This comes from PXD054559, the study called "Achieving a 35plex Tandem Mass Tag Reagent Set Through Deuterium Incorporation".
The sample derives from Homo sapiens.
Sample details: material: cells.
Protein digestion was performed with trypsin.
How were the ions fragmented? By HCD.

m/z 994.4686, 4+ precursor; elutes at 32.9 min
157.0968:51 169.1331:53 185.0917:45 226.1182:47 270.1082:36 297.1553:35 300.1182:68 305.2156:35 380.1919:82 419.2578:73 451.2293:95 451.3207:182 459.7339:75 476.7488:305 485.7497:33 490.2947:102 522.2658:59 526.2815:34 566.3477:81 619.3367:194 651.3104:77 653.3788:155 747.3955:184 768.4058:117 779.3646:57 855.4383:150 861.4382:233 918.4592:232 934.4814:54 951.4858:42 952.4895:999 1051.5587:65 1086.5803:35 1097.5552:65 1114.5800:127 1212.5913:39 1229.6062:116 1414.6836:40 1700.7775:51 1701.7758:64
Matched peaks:
451.3207: y_1
566.3477: y_2
653.3788: y_3
768.4058: y_4
855.4383: y_5
952.4895: y_6
476.7488: y_6++
1051.5587: y_7
526.2815: y_7++
419.2578: b_1
490.2947: b_2
619.3367: b_3
747.3955: b_4
861.4382: b_5
918.4592: b_6
1114.5800: b_8
1229.6062: b_9
1414.6836: b_11
1700.7775: b_14
934.4814: y_6-H2O
1097.5552: b_8-NH3
1212.5913: b_9-NH3
1086.5803: a_8
157.0968: int. PS-CO
185.0917: int. PS
226.1182: int. PQ
297.1553: int. PQA
300.1182: int. PSD
380.1919: int. PGPQ
451.2293: int. PGPQA
522.2658: int. PGPQAA
305.2156: cleaved tag
1701.7758: b_14 iso1
Sequences that fit: {"[TMTpro]-NAEQNGPVDGQGDNPGPQAAEQGTDTAVPSDSDK[TMTpro]": "99%"}
Modified residues: a TMTpro tag on the N-terminus and a TMTpro tag on K34 | Chemical formula: C150[13C]14H258N44[15N]4O66 | Monoisotopic mass: 3973.8659 Da | Precursor error: -5.2 ppm | Intensity explained: 92% | Backbone bonds with an ion: 17 of 33 | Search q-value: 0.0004 | Protein's organism: Homo sapiens | Residues the ladder does not order: P7-V8, G10-Q11, G12-N14, P15-A27